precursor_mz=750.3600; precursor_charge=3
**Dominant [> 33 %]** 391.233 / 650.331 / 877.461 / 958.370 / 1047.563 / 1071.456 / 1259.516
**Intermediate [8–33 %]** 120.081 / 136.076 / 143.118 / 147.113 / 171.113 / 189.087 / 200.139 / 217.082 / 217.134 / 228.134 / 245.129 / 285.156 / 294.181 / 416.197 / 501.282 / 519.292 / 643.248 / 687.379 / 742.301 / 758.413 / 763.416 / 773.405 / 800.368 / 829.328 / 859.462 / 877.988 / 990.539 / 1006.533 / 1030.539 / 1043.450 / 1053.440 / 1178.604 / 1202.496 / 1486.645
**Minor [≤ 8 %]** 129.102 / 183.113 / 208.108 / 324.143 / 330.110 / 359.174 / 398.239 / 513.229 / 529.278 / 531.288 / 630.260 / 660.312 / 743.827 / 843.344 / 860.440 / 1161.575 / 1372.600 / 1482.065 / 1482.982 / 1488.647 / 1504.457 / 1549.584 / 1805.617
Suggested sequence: DTMTGHWEIMGLNIMQPFK
Est. probability: 99%
Modified residues: none
Elemental formula: C100H153N25O28S3
Mass error: +4.6 ppm
Share of listed intensity explained: 82%
Bonds covered: 14 of 18
Species: Staphylococcus aureus
Measured neutral mass: 2248.058 Da
Matched peaks:
391.233 → y3
958.370 → b8
877.461 → y7
650.331 → y5
1071.456 → b9
1047.563 → y9
1259.516 → b11
763.416 → y6
1202.496 → b10
228.134 → LN internal
501.282 → y4-H2O
200.139 → LN-CO internal
800.368 → b14^2
294.181 → y2
245.129 → PF internal
189.087 → a2
829.328 → b7
147.113 → y1
120.081 → immonium F
1486.645 → b13
285.156 → GLN internal
217.134 → PF-CO internal
1030.539 → y9-NH3
217.082 → b2
990.539 → y8
1178.604 → y10
643.248 → b6
143.118 → GL-CO internal
416.197 → MGLN internal
171.113 → GL internal
519.292 → y4
1053.440 → b9-H2O
1372.600 → b12
860.440 → y7-NH3
398.239 → GLNI internal
630.260 → b11^2
1161.575 → y10-NH3
129.102 → y1-H2O
743.827 → b13^2
324.143 → HW internal
359.174 → NIM internal
330.110 → b3-H2O

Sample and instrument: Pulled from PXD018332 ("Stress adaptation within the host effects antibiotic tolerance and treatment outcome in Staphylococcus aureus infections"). Sample species: Staphylococcus aureus. Insoluble protein fraction digested with trypsin by microwave-assisted digestion (60°C, 30 min), dried, dissolved in 0.1% formic acid; nanoAcquity UPLC coupled to Q Exactive, HCD fragmentation. Sample details: extract: insoluble protein fraction, trypsin digest. Digest: trypsin. Tandem mass spectra were obtained on Q Exactive.